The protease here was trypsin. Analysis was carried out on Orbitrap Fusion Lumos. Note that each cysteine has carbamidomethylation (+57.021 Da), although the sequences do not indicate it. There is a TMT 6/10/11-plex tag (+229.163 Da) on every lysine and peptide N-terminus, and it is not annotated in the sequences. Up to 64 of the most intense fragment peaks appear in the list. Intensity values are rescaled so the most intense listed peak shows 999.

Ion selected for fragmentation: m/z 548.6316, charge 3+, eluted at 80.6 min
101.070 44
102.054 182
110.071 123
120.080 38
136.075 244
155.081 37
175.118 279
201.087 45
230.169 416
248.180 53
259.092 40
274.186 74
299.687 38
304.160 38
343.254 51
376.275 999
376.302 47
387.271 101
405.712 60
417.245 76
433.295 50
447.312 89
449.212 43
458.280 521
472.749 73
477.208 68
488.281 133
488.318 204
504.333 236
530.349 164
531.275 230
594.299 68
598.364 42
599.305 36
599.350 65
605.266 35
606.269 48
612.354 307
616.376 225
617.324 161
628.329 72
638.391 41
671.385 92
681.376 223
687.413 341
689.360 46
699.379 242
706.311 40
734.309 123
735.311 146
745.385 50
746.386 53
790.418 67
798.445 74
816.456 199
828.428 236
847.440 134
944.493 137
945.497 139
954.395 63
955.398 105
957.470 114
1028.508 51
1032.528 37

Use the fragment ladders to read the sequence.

The precursor, m/z 548.6316 with charge state 3+, has neutral mass 1642.873 Da.

y ions: C-terminus first, starting mass water plus a proton (19.018):
y1 175.118: +156.100 = R
y2 274.186: +99.068 = V
y3 387.271: +113.085 = L/I
y4 488.318: +101.047 = T
y5 616.376: +128.058 = Q
y6 687.413: +71.037 = A
y7 816.456: +129.043 = E
y8 945.497: +129.041 = E
y9 1032.528: +87.031 = S
From the last y ion to the whole peptide (MH+): 611.35 = a stretch that the mass alone does not identify

b series | from N-terminus | start H+ (1.007):
b1 343.254: +342.247 = L/I with the terminal +229.16
b2 458.280: +115.026 = D
b4 612.354: +154.074 = a mass that would fit G + P
b5 699.379: +87.025 = S
b6 828.428: +129.049 = E
b7 957.470: +129.042 = E
b8 1028.508: +71.038 = A

The steps fix LD[154.074 Da]SEEAQTLVR, where a mass stands for residues that they leave open. Leu and Ile weigh the same, so both are written L.

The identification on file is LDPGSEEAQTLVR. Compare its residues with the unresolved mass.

Gap 154.074 -> PG (154.074)
Whole peptide: calculated 1642.873 Da, measured 1642.873.

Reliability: 99%
Peak identities: 101.070 -> immonium Q; 102.054 -> immonium E; 155.081 -> PG internal; 175.118 -> y1; 201.087 -> EA internal; 230.169 -> intact tag; 259.092 -> EE internal; 274.186 -> y2; 299.687 -> y5-H2O²⁺; 343.254 -> b1; 387.271 -> y3; 458.280 -> b2; 488.318 -> y4; 598.364 -> y5-H2O; 599.350 -> y5-NH3; 612.354 -> b4; 616.376 -> y5; 681.376 -> b5-H2O; 687.413 -> y6; 699.379 -> b5; 798.445 -> y7-H2O; 816.456 -> y7; 828.428 -> b6; 945.497 -> y8; 957.470 -> b7; 1028.508 -> b8; 1032.528 -> y9
Looks chimeric with: WDPAPGPVQQYR (3+, m/z 548.29): 531.275 -> b2; 594.299 -> y4; 628.329 -> b3; 790.418 -> y6; 847.440 -> y7; 944.493 -> y8